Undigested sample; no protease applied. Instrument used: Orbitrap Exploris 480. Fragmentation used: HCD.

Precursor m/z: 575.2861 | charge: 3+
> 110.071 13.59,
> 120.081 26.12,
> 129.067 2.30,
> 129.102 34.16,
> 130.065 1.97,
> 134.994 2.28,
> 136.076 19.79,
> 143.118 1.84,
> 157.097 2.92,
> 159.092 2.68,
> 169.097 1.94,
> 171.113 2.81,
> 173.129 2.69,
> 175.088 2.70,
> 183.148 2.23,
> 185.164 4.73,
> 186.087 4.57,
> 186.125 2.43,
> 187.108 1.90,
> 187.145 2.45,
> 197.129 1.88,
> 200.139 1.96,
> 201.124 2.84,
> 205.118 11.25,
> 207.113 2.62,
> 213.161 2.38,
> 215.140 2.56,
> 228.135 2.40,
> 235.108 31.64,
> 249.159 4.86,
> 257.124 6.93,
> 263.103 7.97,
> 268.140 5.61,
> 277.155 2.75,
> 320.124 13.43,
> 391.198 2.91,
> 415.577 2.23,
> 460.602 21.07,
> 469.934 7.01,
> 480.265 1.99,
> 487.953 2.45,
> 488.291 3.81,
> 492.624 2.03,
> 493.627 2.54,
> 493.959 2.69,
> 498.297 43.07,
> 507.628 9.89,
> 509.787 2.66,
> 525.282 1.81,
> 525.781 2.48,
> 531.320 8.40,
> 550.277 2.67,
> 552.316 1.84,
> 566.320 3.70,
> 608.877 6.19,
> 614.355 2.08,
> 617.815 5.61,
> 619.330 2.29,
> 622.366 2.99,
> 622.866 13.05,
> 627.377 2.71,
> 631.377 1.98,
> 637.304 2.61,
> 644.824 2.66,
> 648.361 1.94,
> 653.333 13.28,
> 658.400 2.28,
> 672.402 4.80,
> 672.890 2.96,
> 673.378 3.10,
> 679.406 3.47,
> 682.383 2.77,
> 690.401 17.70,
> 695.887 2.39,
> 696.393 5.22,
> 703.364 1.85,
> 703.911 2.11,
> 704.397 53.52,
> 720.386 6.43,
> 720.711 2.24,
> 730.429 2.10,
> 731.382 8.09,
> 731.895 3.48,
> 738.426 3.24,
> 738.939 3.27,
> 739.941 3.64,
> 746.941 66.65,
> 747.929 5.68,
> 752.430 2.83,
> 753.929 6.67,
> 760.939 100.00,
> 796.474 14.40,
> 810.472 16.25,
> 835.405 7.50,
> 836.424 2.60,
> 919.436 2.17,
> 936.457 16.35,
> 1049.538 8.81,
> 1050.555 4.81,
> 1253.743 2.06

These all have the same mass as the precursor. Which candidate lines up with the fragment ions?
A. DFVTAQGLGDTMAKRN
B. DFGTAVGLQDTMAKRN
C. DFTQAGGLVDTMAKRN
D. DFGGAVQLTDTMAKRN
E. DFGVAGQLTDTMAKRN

The answer is E. Series b and y, matched ions: 6 for A, 7 for B, 6 for C, 10 for D and 12 for E.

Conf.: very strong
Fragment assignments: F immonium = 120.081, a2 = 235.108, b2 = 263.103, b3 = 320.124, y4 = 488.291, y9(2+) = 525.282, y11(2+) = 617.815, y5 = 619.330, y12-NH3(2+) = 644.824, y12(2+) = 653.333, y6-NH3 = 703.364, y6 = 720.386, y14(2+) = 731.382, y7 = 835.405, y8-NH3 = 919.436, y8 = 936.457, y9 = 1049.538